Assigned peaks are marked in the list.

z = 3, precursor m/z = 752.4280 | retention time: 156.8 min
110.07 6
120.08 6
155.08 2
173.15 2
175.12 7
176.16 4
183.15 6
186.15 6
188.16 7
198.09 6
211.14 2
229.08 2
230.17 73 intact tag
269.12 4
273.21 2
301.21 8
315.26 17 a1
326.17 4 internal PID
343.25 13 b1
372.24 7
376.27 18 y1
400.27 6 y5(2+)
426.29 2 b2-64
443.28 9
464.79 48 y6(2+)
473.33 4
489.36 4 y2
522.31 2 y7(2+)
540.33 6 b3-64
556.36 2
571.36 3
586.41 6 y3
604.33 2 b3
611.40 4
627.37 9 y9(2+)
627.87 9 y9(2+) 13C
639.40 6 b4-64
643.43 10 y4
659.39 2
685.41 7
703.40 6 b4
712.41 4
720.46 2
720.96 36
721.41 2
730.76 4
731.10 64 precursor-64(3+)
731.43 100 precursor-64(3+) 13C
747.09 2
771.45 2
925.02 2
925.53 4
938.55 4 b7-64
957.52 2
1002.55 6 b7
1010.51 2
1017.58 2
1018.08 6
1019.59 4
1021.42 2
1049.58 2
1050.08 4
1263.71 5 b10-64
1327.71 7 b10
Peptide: (tmt)-IM(ox)NVIGEPIDERGPIK(tmt)
Conf.: 0.99
Chemical formula: C94[13C]8H173N23[15N]2O29S
Calculated mass: 2254.2761 Da
Intensity explained: 69%
Bonds covered: 11 of 15
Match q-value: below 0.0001
Neutral mass: 2254.262 Da

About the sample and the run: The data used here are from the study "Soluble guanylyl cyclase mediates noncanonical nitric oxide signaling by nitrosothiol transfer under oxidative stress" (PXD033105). The study covers Mus musculus and Rattus norvegicus. The peptides come from proteins digested with trypsin. Source instrument: Q Exactive HF.